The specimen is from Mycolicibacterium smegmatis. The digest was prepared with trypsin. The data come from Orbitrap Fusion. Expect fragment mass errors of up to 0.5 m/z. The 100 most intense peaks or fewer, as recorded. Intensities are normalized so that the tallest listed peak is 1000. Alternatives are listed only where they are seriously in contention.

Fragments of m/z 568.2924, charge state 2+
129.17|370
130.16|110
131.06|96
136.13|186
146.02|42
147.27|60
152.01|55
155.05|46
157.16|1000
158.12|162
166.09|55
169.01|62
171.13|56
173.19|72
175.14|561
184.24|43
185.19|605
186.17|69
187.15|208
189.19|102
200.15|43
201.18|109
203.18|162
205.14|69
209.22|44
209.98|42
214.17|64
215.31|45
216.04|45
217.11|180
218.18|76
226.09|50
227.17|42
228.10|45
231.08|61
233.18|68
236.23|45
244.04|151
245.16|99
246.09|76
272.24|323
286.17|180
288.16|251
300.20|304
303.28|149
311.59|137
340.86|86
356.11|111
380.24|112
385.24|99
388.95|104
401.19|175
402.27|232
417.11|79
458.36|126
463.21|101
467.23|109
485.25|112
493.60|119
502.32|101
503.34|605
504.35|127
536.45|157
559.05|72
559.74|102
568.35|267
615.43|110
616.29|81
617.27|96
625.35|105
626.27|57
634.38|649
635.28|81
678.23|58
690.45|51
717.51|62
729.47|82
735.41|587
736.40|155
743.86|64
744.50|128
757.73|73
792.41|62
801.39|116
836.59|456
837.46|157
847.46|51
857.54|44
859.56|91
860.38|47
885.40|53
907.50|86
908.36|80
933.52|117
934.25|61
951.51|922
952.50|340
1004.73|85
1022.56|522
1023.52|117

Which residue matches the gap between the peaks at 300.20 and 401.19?
It works out to 100.99, which fits threonine (T) (residue mass 101.05).

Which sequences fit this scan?
1. LADTTMTVQR (confidence 99%)

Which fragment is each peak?
- y(1), 175.14
- y(2), 303.28
- y(3), 402.27
- y(4), 503.34
- y(5), 634.38
- y(6), 735.41
- y(7), 836.59
- y(8), 951.51
- y(9), 1022.56
- b(2), 185.19
- b(3), 300.20
- b(4), 401.19
- b(5), 502.32
- y(2)-NH3, 286.17
- y(3)-NH3, 385.24
- y(6)-H2O, 717.51
- a(3), 272.24
- a(2) or y(1)-H2O, 157.16
- y(8)-H2O or a(9), 933.52
- y(4) isotope, 504.35
- y(5) isotope, 635.28
- y(6) isotope, 736.40
- y(7) isotope, 837.46
- y(8) isotope, 952.50
- y(9) isotope, 1023.52

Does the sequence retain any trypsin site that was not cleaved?
No missed sites.

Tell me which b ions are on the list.
b2, b3, b4 and b5.

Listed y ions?
y1, y2, y3, y4, y5, y6, y7, y8 and y9.